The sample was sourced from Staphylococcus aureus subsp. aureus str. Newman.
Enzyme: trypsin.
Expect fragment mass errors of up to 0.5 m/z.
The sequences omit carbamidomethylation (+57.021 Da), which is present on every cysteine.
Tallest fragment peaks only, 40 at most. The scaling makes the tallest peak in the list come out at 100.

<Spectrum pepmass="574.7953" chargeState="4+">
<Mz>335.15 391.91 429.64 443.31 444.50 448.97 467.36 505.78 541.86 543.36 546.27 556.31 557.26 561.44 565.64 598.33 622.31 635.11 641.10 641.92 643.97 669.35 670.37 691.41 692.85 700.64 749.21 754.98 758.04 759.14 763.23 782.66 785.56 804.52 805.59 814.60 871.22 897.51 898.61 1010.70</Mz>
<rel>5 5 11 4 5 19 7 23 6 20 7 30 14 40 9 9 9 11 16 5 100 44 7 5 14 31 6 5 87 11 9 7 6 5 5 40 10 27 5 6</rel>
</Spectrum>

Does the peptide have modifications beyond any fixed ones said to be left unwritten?
No, none.

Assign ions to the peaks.
622.31 (y5); 448.97 (y7(2+)); 541.86 (y9(2+)); 643.97 (y11(2+)); 429.64 (y11(3+)); 700.64 (y12(2+)); 758.04 (y13(2+)); 814.60 (y14(2+)); 543.36 (y14(3+)); 871.22 (y15(2+)); 443.31 (b4); 556.31 (b5); 669.35 (b6); 335.15 (b6(2+)); 391.91 (b7(2+)); 897.51 (b8); 1010.70 (b9); 561.44 (y10-18(2+)); 691.41 (y12-18(2+)); 805.59 (y14-18(2+)); 505.78 (b9(2+) or y13(3+)); 557.26 (b5 isotope); 670.37 (b6 isotope); 898.61 (b8 isotope)

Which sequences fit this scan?
1. RGNDILIDLFGADHHGYINR (confidence 99%)

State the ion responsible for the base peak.
Peak at m/z 643.97, assigned y11(2+): the last 11 residues (FGADHHGYINR), charge 2+.

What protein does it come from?
Arginine--tRNA ligase (argS, A6QER9), residues 328 to 347.

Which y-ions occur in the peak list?
y5, y7, y9, y11, y12, y13, y14 and y15.